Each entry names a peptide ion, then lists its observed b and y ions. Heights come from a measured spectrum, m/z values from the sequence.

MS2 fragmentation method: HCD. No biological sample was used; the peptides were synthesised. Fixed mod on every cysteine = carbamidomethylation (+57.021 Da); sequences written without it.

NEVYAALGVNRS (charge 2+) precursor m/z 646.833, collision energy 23
- 343.161 100 = b3
- 244.093 86 = b2
- 950.505 82 = y9
- 532.284 76 = y5
- 787.442 43 = y8
- 716.405 37 = y7
- 645.368 36 = y6
- 1049.574 26 = y10
- 648.299 18 = b6
- 376.194 17 = y3
- 506.225 17 = b4
- 577.262 14 = b5
- 475.262 12 = y4
- 761.383 12 = b7
- 594.312 11 = b11²⁺
- 525.291 5 = y10²⁺
- 818.404 4 = b8
- 917.473 3 = b9
- 262.151 2 = y2
- 475.756 2 = y9²⁺
- 589.812 1 = y11²⁺
- 1031.516 1 = b10
- 106.050 1 = y1
- 394.225 1 = y8²⁺
- 358.706 1 = y7²⁺

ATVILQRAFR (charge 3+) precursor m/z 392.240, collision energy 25
- 501.814 100 = y8²⁺
- 452.280 58 = y7²⁺
- 552.338 25 = y9²⁺
- 395.738 22 = y6²⁺
- 173.092 8 = b2
- 339.196 3 = y5²⁺
- 175.119 2 = y1
- 393.224 1 = y3
- 275.166 1 = y4²⁺
- 272.160 1 = b3
- 385.245 1 = b4
- 322.187 1 = y2
- 790.468 1 = y6

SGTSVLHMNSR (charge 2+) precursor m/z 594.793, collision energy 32
- 644.293 100 = y5
- 757.377 93 = y6
- 507.234 42 = y4
- 943.478 25 = y8
- 856.446 23 = y7
- 472.243 19 = y8²⁺
- 322.650 18 = y5²⁺
- 379.192 15 = y6²⁺
- 522.766 13 = y9²⁺
- 376.194 12 = y3
- 246.108 10 = b3
- 551.277 9 = y10²⁺
- 333.140 7 = b4
- 428.727 7 = y7²⁺
- 682.352 7 = b7
- 432.209 7 = b5
- 175.119 6 = y1
- 145.061 5 = b2
- 262.151 4 = y2
- 545.293 2 = b6
- 813.392 2 = b8
- 927.435 2 = b9

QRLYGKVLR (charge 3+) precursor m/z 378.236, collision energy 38
- 387.271 100 = y3
- 175.119 89 = y1
- 288.203 60 = y2
- 285.167 50 = b2
- 572.388 34 = y5
- 398.251 26 = b3
- 618.336 19 = b5
- 515.366 13 = y4
- 746.431 9 = b6
- 561.314 8 = b4
- 735.451 6 = y6
- 479.795 3 = b8²⁺
- 502.822 3 = y8²⁺
- 286.698 2 = y5²⁺
- 368.229 2 = y6²⁺
- 848.535 1 = y7
- 194.139 1 = y3²⁺
- 258.187 1 = y4²⁺
- 423.253 1 = b7²⁺
- 199.629 1 = b3²⁺

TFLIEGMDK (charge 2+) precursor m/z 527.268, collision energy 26
- 805.412 100 = y7
- 692.328 51 = y6
- 249.123 45 = b2
- 147.113 25 = y1
- 579.244 23 = y5
- 362.207 14 = b3
- 450.202 5 = y4
- 262.140 3 = y2
- 952.481 3 = y8

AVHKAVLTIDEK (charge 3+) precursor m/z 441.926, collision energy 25
- 577.332 100 = y10²⁺
- 605.314 96 = y5
- 276.155 64 = y2
- 524.811 42 = b10²⁺
- 504.266 35 = y4
- 360.232 35 = b7²⁺
- 436.267 31 = b4
- 718.398 30 = y6
- 391.182 29 = y3
- 303.690 18 = b6²⁺
- 171.113 18 = b2
- 606.372 18 = b6
- 507.304 17 = b5
- 888.504 13 = y8
- 410.756 13 = b8²⁺
- 147.113 11 = y1
- 308.172 11 = b3
- 508.803 10 = y9²⁺
- 303.161 9 = y5²⁺
- 359.703 8 = y6²⁺
- 820.504 7 = b8
- 626.867 6 = y11²⁺
- 817.467 5 = y7
- 1016.599 4 = y9
- 252.637 3 = y4²⁺
- 467.298 3 = b9²⁺
- 589.332 2 = b11²⁺
- 218.637 1 = b4²⁺

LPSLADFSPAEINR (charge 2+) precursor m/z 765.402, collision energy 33
- 699.378 100 = y6
- 1119.543 100 = y10
- 1048.506 93 = y9
- 786.410 87 = y7
- 298.176 85 = b3
- 933.479 83 = y8
- 1319.659 57 = y12
- 708.859 55 = y13²⁺
- 211.144 34 = b2
- 1232.627 27 = y11
- 402.246 19 = y3
- 597.324 18 = b6
- 411.260 16 = b4
- 175.119 13 = y1
- 482.297 12 = b5
- 289.162 10 = y2
- 1416.712 6 = y13
- 531.289 6 = y4
- 602.326 6 = y5
- 744.393 4 = b7
- 831.425 4 = b8
- 1128.557 2 = b11
- 467.243 2 = y8²⁺
- 393.709 1 = y7²⁺
- 616.817 1 = y11²⁺
- 560.275 1 = y10²⁺
- 660.333 1 = y12²⁺
- 999.515 1 = b10

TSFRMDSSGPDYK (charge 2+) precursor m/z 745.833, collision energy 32
- 1181.489 100 = b11
- 310.176 68 = y2
- 738.324 26 = b6
- 969.409 26 = b9
- 147.113 24 = y1
- 753.341 17 = y7
- 912.388 14 = b8
- 1344.552 9 = b12
- 579.277 9 = y5
- 591.248 7 = b11²⁺
- 666.309 4 = y6
- 522.256 4 = y4
- 825.356 4 = b7
- 651.793 4 = y11²⁺
- 999.409 3 = y9
- 189.087 3 = b2
- 695.309 2 = y12²⁺

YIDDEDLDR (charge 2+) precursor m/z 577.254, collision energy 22
- 877.353 100 = y7
- 277.155 28 = b2
- 762.326 11 = y6
- 990.437 8 = y8
- 392.182 5 = b3
- 647.299 5 = y5
- 518.257 4 = y4
- 175.119 3 = y1
- 403.230 2 = y3
- 507.209 2 = b4
- 495.722 2 = y8²⁺
- 290.146 1 = y2
- 636.251 1 = b5
- 751.278 1 = b6
- 979.389 1 = b8

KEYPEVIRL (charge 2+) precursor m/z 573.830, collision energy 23
- 726.451 100 = y6
- 889.514 74 = y7
- 1018.557 67 = y8
- 421.208 44 = b3
- 445.261 20 = y7²⁺
- 258.145 10 = b2
- 508.282 8 = b8²⁺
- 363.729 7 = y6²⁺
- 500.355 5 = y4
- 629.398 4 = y5
- 401.287 4 = y3
- 288.203 3 = y2
- 647.304 3 = b5
- 859.456 3 = b7
- 746.372 2 = b6
- 518.261 1 = b4

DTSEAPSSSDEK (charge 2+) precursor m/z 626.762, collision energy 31
- 749.331 100 = y7
- 820.368 40 = y8
- 217.082 30 = b2
- 1036.443 20 = y10
- 949.411 11 = y9
- 375.169 9 = y7²⁺
- 652.278 9 = y6
- 565.246 7 = y5
- 433.157 6 = b4
- 276.155 5 = y2
- 504.194 5 = b5
- 410.688 4 = y8²⁺
- 478.214 4 = y4
- 391.182 3 = y3
- 304.114 2 = b3
- 147.113 1 = y1

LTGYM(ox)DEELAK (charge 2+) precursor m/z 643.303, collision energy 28
- 1071.466 100 = y9
- 586.761 85 = y10²⁺
- 215.139 50 = b2
- 851.382 49 = y7
- 704.346 25 = y6
- 536.237 24 = y9²⁺
- 507.726 21 = y8²⁺
- 1172.514 18 = y10
- 218.150 17 = y2
- 147.113 16 = y1
- 1014.445 14 = y8
- 426.194 11 = y7²⁺
- 589.319 10 = y5
- 331.234 8 = y3
- 460.277 7 = y4
- 272.160 3 = b3
- 955.371 3 = b8
- 435.224 3 = b4
- 582.259 3 = b5

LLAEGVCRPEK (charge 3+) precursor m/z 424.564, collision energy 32
- 523.258 100 = y9²⁺
- 845.430 76 = y7
- 423.219 49 = y7²⁺
- 689.340 49 = y5
- 487.740 43 = y8²⁺
- 579.800 29 = y10²⁺
- 147.113 22 = y1
- 227.175 20 = b2
- 974.472 18 = y8
- 373.208 11 = y3
- 788.408 10 = y6
- 529.309 9 = y4
- 394.708 8 = y6²⁺
- 1045.510 5 = y9